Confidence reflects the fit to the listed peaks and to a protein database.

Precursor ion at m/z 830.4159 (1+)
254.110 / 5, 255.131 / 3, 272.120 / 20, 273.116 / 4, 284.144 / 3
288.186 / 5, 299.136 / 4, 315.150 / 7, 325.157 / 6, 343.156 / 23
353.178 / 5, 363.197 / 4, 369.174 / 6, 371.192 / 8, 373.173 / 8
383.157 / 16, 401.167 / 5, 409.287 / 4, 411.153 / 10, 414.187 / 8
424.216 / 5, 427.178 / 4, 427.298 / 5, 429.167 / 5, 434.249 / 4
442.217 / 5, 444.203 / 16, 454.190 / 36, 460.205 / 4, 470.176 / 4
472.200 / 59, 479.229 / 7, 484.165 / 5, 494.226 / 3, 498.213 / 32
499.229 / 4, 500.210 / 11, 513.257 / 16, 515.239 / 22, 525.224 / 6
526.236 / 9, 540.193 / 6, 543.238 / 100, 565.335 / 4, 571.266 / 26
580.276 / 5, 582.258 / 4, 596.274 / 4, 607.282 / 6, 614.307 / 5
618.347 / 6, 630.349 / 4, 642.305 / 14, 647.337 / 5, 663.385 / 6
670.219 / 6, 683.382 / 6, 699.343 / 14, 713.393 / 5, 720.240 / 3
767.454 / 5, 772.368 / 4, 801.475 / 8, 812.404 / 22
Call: AEAEAAVGL (75%) / AEAEAVAVA (20%)
Another sequence also explains some of the peaks.
Neutral mass: 829.409 Da
Ions assigned (best match):
m/z 272.120: b3
m/z 288.186: y3
m/z 343.156: int(AEAA)
m/z 371.192: int(EAAV)
m/z 373.173: a4
m/z 383.157: b4-H2O
m/z 401.167: b4
m/z 444.203: a5
m/z 454.190: b5-H2O
m/z 472.200: b5
m/z 515.239: a6
m/z 525.224: b6-H2O
m/z 543.238: b6
m/z 614.307: a7
m/z 630.349: y7
m/z 642.305: b7
m/z 699.343: b8
m/z 812.404: parent-H2O

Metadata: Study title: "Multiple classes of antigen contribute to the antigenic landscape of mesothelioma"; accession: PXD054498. organism=Homo sapiens. Pleural effusion cells lysed; HLA class I complexes immunoprecipitated with W6/32 on Protein A resin, eluted with 10% acetic acid, filtered through a 5 kDa cutoff; Evosep One Whisper 20 SPD, timsTOF Pro 2 DDA with iRT peptides. Sample details: material: pleural effusion cells; clinical group: epithelioid malignant pleural mesothelioma; extract: HLA class I peptides (W6/32 immunoprecipitation). Protease treatment was omitted before the peptides were measured. Instrument used: Bruker Daltonics timsTOF series.